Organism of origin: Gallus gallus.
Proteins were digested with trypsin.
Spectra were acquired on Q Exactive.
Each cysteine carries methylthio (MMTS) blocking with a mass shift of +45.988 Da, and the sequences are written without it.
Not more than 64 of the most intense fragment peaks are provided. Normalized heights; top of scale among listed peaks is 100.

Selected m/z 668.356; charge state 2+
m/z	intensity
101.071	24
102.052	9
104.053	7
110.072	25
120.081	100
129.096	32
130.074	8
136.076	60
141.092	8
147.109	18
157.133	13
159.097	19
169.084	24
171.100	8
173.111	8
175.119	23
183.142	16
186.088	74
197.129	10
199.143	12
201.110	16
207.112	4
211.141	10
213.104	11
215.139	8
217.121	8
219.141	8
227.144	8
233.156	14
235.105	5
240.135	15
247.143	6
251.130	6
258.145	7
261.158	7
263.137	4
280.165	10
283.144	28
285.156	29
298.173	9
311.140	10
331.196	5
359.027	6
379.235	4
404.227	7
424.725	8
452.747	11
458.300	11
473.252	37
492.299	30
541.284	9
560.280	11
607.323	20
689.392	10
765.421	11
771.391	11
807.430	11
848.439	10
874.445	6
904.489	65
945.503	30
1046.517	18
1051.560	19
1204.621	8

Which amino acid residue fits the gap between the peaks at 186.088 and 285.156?
The gap comes to 99.068. The residue that fits is valine (V), residue mass 99.068.

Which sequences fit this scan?
GQVFPTVN(+0.98)GLFR
Confidence in the match: high
Close rivals: none

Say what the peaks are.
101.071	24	immonium Q
102.052	9	?
104.053	7	?
110.072	25	?
120.081	100	immonium F
129.096	32	?
130.074	8	?
136.076	60	?
141.092	8	?
147.109	18	?
157.133	13	?
159.097	19	?
169.084	24	?
171.100	8	?
173.111	8	?
175.119	23	y1+
183.142	16	?
186.088	74	b2+
197.129	10	?
199.143	12	?
201.110	16	?
207.112	4	?
211.141	10	?
213.104	11	?
215.139	8	?
217.121	8	?
219.141	8	?
227.144	8	?
233.156	14	?
235.105	5	?
240.135	15	?
247.143	6	?
251.130	6	?
258.145	7	?
261.158	7	?
263.137	4	?
280.165	10	?
283.144	28	?
285.156	29	b3+
298.173	9	?
311.140	10	?
331.196	5	?
359.027	6	?
379.235	4	?
404.227	7	y7++
424.725	8	?
452.747	11	y8++
458.300	11	?
473.252	37	?
492.299	30	y4+
541.284	9	?
560.280	11	?
607.323	20	y5+
689.392	10	?
765.421	11	?
771.391	11	?
807.430	11	y7+
848.439	10	?
874.445	6	?
904.489	65	y8+
945.503	30	?
1046.517	18	?
1051.560	19	y9+
1204.621	8	?

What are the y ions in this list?
y1, y4, y5, y7, y8 and y9.